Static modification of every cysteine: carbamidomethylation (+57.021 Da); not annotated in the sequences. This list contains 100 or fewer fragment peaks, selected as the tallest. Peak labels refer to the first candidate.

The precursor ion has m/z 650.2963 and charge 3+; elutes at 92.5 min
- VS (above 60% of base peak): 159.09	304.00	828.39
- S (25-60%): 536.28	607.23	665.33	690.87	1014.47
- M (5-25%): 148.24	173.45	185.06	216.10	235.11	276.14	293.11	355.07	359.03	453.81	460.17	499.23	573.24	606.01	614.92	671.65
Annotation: 159.09 [imm(W)]; 216.10 [internal SQ]; 235.11 [b2]; 276.14 [internal FQ]; 293.11 [internal YE]; 460.17 [internal SENE]; 499.23 [y7-17^2+]; 536.28 [y4]; 607.23 [b5]; 665.33 [y5]; 828.39 [y6]; 1014.47 [y7]
Sequence: FSENELSQWYENFQK, probability 90%
Mods: none
Formula: C89H121N21O29
Calculated mass: 1947.8639 Da
Error: +1.6 ppm
Explained intensity: 64%
Bond coverage: 6 of 14
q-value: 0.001
Taxon: Danio rerio
Order not fixed by the main ion series: F1-S2, E3-E5, L6-Q8, N12-K15

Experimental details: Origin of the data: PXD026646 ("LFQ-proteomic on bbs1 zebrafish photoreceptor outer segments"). The sample was taken from Danio rerio. Sample conditions: material: photoreceptor outer segments (retina); genotype: wild type sibling; time: adult, 5 months; extract: sucrose gradient enriched outer segments. Enzymatic digestion was performed using trypsin. The mass spectrometer used was Q Exactive HF, with HCD as the fragmentation method.